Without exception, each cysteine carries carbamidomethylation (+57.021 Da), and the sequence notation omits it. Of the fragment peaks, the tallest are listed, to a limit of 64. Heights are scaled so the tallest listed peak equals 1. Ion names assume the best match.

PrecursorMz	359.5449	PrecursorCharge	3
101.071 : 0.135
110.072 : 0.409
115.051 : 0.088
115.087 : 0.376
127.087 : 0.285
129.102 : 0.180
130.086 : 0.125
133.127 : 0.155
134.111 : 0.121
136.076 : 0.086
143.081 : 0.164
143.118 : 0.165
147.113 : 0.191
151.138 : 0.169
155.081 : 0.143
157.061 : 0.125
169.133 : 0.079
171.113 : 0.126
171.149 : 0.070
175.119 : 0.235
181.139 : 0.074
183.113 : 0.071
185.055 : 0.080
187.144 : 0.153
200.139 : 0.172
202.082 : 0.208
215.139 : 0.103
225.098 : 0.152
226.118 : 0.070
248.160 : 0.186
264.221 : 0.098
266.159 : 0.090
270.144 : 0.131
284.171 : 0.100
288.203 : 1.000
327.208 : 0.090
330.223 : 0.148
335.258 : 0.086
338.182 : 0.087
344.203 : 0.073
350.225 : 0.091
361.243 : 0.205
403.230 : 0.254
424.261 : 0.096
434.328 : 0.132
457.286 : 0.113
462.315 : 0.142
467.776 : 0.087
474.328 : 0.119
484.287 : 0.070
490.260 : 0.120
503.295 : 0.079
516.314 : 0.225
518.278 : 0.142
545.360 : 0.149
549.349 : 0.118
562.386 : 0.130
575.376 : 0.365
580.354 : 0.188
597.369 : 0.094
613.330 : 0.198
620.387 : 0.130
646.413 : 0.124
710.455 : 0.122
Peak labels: 147.113: y1 +K | 284.171: y2 +H | 484.287: y4 +SI | 597.369: y5 +L | 710.455: y6 +L | 424.261: y7^2+ +H | 467.776: y8^2+ +S | 503.295: y9^2+ +A | 143.081: b2 +AA | 129.102: y1-18 | 130.086: y1-17 | 266.159: y2-18 | 115.087: a2 | 338.182: SHL internal | 110.072: imm. H
Suggested sequence: AASHLLSIHK (0.99)
PTMs: none; Monoisotopic mass: 1075.6138 Da; Precursor mass error: -0.9 ppm; Matched intensity: 23%; From protein: Gem-associated protein 5 (GEMIN5, Q8TEQ6); Position in protein: 981-990; Taxon: Homo sapiens

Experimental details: Taxonomy: Homo sapiens. Sample details: strain: HCT116; material: cells; medium: SILAC RPMI 1640 with dialysed fetal bovine serum; method: triple SILAC, Q Exactive DDA Top12 proteome. The protease used was trypsin. Spectra were acquired by HCD fragmentation.